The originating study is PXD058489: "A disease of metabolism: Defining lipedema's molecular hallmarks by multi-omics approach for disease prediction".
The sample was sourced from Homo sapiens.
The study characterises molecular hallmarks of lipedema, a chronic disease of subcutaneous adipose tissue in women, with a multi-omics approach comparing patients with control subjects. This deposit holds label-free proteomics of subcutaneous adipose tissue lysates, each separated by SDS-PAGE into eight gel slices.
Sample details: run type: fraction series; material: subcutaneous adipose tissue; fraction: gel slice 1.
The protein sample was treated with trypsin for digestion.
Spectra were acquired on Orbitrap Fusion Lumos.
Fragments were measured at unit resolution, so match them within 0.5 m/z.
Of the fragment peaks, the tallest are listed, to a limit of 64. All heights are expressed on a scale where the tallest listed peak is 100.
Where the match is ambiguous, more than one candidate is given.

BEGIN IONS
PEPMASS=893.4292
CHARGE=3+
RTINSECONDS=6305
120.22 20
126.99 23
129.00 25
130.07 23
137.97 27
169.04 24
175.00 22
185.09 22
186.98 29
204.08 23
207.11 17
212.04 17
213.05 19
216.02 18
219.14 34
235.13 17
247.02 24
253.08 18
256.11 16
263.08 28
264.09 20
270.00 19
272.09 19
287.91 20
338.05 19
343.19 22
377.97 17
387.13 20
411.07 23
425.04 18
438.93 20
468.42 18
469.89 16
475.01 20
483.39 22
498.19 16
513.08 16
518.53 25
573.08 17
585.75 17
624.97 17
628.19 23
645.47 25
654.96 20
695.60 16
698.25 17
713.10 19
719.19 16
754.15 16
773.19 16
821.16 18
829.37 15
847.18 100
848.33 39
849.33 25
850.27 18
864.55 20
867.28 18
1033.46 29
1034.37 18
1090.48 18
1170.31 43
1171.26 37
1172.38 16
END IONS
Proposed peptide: GYGGSADSGPPPKNNM(ox)EGLNVM(ox)GKLR (50%); VFGETTNSLSVAWDHADGPVQQYR with an M+1 precursor (10%)
More than one sequence is compatible with the scan.
Neutral mass: 2677.266 Da
What each peak is, assuming the first: 175.00 = y_1, 475.01 = b_6-H2O, 719.19 = y_6, 754.15 = y_13²⁺, 867.28 = y_15²⁺ or b_18²⁺